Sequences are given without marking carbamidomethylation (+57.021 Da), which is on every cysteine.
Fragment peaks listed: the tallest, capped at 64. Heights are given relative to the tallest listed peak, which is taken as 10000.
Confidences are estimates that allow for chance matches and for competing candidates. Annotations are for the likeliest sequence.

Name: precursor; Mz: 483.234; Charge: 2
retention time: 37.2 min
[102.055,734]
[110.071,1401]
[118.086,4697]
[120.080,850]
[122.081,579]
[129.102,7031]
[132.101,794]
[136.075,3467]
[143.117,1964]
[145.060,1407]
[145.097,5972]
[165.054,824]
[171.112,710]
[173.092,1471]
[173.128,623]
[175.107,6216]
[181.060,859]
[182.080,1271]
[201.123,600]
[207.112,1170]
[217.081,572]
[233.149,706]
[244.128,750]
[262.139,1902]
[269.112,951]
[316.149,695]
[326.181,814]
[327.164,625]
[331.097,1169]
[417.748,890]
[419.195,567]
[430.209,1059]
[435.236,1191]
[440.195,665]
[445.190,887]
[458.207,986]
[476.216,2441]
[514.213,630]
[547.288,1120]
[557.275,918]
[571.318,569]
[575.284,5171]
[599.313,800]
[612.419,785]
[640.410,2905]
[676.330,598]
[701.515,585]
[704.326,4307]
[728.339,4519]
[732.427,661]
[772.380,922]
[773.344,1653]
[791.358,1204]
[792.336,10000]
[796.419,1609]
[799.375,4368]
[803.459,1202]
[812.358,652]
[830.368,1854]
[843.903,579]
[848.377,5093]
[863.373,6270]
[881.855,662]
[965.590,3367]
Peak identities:
175.107: y2
575.284: b5
848.377: b8
118.086: y1
704.326: b6
476.216: b4
262.139: y3
830.368: b8-H2O
773.344: b7-H2O
791.358: b7
547.288: a5
458.207: b4-H2O
557.275: b5-H2O
445.190: internal TDVE
244.128: y3-H2O
102.055: imm(E)
316.149: internal TDV
676.330: a6
Possible peptides:
- KMTDVESGV 99%
Modifications: none
Formula: C39H68N10O16S
Calculated monoisotopic mass: 964.4535 Da
Explained intensity: 34%
Cleavages seen: 5 of 8
Source protein: cAMP-dependent protein kinase inhibitor beta (PKIB, Q9C010)
Residues: 7-15
Observed mass: 964.453 Da
Order taken from the database: K1-D4

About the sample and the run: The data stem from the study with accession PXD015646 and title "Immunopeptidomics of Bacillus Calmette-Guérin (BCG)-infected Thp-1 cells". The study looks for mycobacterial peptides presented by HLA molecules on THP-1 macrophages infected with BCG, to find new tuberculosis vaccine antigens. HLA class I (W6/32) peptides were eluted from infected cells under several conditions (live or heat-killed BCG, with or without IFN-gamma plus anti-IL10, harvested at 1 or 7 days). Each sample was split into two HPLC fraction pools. Which protease was used? None; the peptides were measured undigested. Spectrometer: Orbitrap Fusion Lumos.